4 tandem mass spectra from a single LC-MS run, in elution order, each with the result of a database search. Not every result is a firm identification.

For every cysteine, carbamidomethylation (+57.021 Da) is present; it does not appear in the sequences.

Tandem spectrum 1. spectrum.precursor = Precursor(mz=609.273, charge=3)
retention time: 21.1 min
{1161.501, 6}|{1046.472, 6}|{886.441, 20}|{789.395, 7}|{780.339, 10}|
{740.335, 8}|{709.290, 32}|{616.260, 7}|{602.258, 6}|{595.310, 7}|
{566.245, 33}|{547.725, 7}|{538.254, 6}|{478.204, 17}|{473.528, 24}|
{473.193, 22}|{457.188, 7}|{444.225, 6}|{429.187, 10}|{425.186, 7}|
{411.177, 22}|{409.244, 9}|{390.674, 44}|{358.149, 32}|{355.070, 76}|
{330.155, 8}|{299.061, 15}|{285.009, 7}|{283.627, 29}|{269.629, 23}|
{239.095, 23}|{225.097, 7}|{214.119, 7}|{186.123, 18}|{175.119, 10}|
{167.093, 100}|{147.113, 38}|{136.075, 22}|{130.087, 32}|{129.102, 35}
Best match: no peptide assigned

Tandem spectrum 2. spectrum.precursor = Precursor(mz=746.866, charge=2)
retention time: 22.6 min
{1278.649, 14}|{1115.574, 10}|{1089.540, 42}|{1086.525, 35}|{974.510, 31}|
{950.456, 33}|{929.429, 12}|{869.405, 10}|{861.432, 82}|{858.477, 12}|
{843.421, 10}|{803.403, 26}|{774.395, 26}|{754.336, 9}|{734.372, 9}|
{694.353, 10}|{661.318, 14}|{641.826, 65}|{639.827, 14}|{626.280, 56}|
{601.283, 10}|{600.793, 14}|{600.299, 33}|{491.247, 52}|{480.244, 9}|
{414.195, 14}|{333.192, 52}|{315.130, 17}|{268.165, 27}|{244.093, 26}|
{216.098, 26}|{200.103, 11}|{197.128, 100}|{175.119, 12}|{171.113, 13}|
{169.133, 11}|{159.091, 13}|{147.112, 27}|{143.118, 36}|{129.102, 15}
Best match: no peptide assigned

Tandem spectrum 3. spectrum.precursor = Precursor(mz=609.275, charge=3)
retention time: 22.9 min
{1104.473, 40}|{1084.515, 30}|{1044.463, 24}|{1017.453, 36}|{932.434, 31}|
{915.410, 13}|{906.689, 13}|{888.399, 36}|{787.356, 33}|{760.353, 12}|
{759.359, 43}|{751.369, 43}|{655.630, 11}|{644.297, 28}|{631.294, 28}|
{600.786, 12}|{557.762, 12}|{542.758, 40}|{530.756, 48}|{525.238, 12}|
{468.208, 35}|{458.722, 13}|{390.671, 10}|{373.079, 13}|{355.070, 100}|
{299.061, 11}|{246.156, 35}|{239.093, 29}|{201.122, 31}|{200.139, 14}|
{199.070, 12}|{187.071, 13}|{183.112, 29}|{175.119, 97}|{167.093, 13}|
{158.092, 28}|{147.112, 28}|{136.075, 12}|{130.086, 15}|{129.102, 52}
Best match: unidentified

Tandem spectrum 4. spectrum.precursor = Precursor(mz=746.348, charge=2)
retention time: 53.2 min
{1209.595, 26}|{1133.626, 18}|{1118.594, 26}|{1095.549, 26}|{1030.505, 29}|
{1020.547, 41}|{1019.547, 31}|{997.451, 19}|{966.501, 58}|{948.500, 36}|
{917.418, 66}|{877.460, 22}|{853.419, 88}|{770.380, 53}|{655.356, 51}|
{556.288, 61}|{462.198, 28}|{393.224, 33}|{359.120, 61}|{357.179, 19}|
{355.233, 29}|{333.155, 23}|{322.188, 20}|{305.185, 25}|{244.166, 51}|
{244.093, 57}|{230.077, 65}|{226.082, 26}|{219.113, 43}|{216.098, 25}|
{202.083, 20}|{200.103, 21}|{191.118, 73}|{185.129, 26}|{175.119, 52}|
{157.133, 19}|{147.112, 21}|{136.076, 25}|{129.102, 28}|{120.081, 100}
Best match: AFNEIM(+15.99)DVYAFR - 0.99
Labelled peaks: imm(F) at 120.08 | imm(Y) at 136.08 | y1 at 175.12 | a2 at 191.12 | NE-CO internal at 216.10 | b2 at 219.11 | NE-H2O internal at 226.08 | NE internal at 244.09 | y2 at 322.19 | b3 at 333.16 | NEI internal at 357.18 | y3 at 393.22 | b4 at 462.20 | y4 at 556.29 | y5 at 655.36 | y6 at 770.38 | y7-CH4SO at 853.42 | y7 at 917.42 | y8-CH4SO at 966.50 | y8 at 1030.51 | y9-CH4SO at 1095.55 | y10-CH4SO at 1209.60

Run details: The enzyme used for digestion was trypsin. Fragment spectra were generated by HCD and measured on Q Exactive Plus.